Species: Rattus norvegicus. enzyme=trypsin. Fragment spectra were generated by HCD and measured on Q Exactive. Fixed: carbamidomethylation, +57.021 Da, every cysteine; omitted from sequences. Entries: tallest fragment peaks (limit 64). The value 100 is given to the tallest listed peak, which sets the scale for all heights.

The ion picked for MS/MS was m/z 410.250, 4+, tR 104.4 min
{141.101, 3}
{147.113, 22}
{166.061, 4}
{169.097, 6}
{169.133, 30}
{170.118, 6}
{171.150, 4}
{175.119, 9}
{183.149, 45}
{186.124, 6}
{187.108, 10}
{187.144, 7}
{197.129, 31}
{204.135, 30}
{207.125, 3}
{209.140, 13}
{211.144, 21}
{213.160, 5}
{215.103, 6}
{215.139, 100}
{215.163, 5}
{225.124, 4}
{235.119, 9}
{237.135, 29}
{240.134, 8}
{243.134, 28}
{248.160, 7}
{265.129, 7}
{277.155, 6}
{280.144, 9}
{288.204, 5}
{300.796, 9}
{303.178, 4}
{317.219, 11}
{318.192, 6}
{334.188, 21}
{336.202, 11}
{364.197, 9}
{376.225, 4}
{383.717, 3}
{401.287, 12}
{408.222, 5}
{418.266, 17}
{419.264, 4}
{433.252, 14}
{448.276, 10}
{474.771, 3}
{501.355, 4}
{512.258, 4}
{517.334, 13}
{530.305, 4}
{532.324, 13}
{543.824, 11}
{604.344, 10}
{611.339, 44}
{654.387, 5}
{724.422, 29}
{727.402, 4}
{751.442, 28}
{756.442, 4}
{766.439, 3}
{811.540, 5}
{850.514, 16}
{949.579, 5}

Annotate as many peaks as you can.
147.113 y1 | 204.135 y2 | 317.219 y3 | 418.266 y4 | 517.334 y5 | 654.387 y6 | 751.442 y7 | 376.225 y7^2 | 850.514 y8 | 949.579 y9 | 543.824 y10^2 | 243.134 b2 | 186.124 y2-18 | 187.108 y2-17 | 225.124 b2-18 | 336.202 b6-18^2 | 215.139 a2 | 334.188 int PVH | 433.252 int PVHV | 532.324 int PVHVV

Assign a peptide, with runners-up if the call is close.
#1 IEIPVHVVPHVTIGK (confidence 99%)

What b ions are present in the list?
b2.